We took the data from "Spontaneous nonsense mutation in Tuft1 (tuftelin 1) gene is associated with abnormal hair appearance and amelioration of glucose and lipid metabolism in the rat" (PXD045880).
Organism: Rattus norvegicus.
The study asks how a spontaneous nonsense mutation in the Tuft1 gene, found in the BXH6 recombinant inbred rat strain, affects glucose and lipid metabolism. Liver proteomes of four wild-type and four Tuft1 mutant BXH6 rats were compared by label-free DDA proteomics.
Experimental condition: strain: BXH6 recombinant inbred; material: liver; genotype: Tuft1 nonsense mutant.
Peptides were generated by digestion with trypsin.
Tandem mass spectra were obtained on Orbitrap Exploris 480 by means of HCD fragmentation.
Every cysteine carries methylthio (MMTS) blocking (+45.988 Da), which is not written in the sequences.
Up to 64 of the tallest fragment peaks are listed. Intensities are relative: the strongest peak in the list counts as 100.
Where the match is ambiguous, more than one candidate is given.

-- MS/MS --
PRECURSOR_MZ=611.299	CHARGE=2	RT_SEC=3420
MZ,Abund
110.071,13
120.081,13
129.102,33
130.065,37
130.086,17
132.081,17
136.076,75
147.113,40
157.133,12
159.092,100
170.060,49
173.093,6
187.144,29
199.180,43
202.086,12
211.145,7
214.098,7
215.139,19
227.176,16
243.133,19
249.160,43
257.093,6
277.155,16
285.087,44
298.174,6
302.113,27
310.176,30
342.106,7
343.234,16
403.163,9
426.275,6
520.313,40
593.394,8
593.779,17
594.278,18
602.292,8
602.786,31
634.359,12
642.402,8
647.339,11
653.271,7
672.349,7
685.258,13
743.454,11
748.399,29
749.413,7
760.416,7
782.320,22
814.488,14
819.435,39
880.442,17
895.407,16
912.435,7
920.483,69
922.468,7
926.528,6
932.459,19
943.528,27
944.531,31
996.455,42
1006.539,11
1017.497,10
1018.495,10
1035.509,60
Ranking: {"WDTANNPLYK": "99%"}
Theoretical neutral mass: 1220.5826 Da
Intensity explained: 51%
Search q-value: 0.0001
Protein match: Integrin beta-3 (Itgb3, Q8R2H2)
Precursor neutral mass: 1220.583 Da
Matched peaks: 129.102 (y1-H2O) | 130.086 (y1-NH3) | 136.076 (imm. Y) | 147.113 (y1) | 159.092 (imm. W) | 173.093 (internal TA) | 211.145 (internal PL) | 249.160 (internal LY-CO) | 277.155 (internal LY) | 302.113 (b2) | 310.176 (y2) | 403.163 (b3) | 520.313 (y4) | 602.292 (precursor-H2O++) | 602.786 (precursor-NH3++) | 634.359 (y5) | 685.258 (b6-NH3) | 748.399 (y6) | 819.435 (y7) | 920.483 (y8) | 1017.497 (y9-H2O) | 1018.495 (y9-H2O M+1) | 1035.509 (y9)